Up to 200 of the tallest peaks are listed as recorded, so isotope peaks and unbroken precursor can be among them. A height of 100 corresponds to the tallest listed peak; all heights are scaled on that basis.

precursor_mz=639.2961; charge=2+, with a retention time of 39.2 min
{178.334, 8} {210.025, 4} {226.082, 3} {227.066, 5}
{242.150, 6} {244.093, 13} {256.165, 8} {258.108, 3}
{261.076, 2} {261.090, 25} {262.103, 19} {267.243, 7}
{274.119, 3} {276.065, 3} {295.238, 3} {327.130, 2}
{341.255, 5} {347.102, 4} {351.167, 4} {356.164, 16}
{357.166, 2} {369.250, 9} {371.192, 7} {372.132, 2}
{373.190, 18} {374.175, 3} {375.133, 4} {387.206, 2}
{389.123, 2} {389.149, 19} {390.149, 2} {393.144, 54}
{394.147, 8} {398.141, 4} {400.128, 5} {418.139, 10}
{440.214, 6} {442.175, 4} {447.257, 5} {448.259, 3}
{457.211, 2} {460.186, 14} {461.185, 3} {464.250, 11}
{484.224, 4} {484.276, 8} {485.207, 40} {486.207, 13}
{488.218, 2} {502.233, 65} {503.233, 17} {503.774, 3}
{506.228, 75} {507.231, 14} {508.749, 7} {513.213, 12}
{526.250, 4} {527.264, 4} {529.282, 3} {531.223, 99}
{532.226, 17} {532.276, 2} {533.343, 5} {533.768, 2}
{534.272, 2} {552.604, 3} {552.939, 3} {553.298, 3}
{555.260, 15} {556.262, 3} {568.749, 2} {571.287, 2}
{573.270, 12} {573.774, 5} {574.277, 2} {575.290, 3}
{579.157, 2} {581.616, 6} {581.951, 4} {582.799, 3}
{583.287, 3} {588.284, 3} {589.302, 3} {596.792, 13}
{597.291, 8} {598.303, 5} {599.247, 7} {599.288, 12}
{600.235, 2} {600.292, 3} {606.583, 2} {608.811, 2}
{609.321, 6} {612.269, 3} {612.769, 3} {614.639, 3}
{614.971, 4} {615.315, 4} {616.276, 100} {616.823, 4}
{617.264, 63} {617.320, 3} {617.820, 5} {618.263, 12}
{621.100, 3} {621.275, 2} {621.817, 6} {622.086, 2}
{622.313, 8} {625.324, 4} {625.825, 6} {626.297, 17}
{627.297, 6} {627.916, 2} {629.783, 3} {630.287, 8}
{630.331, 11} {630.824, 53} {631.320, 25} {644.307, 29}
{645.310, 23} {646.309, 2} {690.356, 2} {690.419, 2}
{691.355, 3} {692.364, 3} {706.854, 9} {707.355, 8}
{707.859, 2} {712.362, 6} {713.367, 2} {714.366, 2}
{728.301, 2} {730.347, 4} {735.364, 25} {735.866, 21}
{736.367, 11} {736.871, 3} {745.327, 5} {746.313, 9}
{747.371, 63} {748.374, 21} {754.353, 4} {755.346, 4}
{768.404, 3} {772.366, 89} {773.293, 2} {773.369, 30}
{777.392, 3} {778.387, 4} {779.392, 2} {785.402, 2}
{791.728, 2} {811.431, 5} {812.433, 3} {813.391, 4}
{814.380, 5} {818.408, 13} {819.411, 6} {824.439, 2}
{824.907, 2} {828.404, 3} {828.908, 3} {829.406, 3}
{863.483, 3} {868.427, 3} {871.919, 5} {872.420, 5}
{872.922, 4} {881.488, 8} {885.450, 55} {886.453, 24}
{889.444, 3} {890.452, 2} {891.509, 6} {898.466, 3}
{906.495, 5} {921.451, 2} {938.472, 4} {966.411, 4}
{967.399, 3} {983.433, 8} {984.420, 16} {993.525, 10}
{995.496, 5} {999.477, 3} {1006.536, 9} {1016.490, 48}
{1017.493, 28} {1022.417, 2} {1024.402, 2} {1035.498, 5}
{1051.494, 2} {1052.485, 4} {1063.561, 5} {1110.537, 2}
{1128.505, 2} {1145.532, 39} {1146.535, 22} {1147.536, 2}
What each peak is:
ion	m/z
internal IQ	242.150
y2-H2O	244.093
internal AAI	256.165
internal DAA	258.108
internal ME	261.090
y2	262.103
b2	274.119
internal C[Carbamidomethyl]D	276.065
internal C[Carbamidomethyl]DA	347.102
internal LME-H2O	356.164
internal LME-H2O isotope	357.166
internal DAAI	371.192
internal QLM	373.190
internal LME	374.175
y3-H2O	375.133
b3	389.149
b3 isotope	390.149
y3	393.144
y3 isotope	394.147
internal C[Carbamidomethyl]DAA	418.139
b4-H2O	442.175
b4	460.186
b4 isotope	461.185
y4-H2O	488.218
internal QLME	502.233
internal QLME isotope	503.233
y4	506.228
y4 isotope	507.231
b5-H2O	513.213
b5	531.223
b5 isotope	532.226
y5-H2O	616.276
y5-NH3	617.264
y5-NH3 isotope	618.263
b6-H2O	626.297
b6-H2O isotope	627.297
precursor-H2O 2+	630.287
b6	644.307
b6 isotope	645.310
b6 2nd isotope	646.309
y6-NH3	730.347
y6	747.371
y6 isotope	748.374
b7-H2O	754.353
b7-NH3	755.346
b7	772.366
b7 isotope	773.369
y7	818.408
y7 isotope	819.411
b8-NH3	868.427
b8	885.450
b8 isotope	886.453
y8	889.444
y8 isotope	890.452
b9	1016.490
b9 isotope	1017.493
b10-NH3	1128.505
b10	1145.532
b10 isotope	1146.535
b10 2nd isotope	1147.536
Suggested sequence: IC[Carbamidomethyl]DAAIQLMEN
Confidence: 99%
Alternatives: none
Molecular formula: C52H88N14O19S2; Theoretical neutral mass: 1276.5792 Da; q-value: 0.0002; Protein: Pyruvate carboxylase (pycA, A0A0H3JRU9); Cleavage: one end was not made by the enzyme

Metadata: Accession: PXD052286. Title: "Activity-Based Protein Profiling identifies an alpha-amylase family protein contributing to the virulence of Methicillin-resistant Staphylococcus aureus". The sample was prepared from Staphylococcus aureus. Activity-based protein profiling was used to find active retaining glycosidases in methicillin-resistant Staphylococcus aureus as possible drug targets. Live USA300 JE2 cells were labelled with a cocktail of three biotinylated glycosidase probes or with DMSO vehicle, in three biological replicates, and the probe-bound proteins were enriched on streptavidin and identified by LC-MS/MS. Candidate enzymes were then tested by CRISPRi silencing for growth, biofilm formation and virulence. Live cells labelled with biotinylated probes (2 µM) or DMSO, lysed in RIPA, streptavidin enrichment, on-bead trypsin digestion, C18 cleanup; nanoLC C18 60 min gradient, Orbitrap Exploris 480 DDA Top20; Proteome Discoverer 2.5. The sample: strain: USA300 JE2; material: cells; medium: tryptic soy agar with 100 mM MgCl2; time: 24 h growth; extract: streptavidin enrichment of probe-labelled proteins. Proteins were cut into peptides with trypsin. Peptide fragmentation: CID.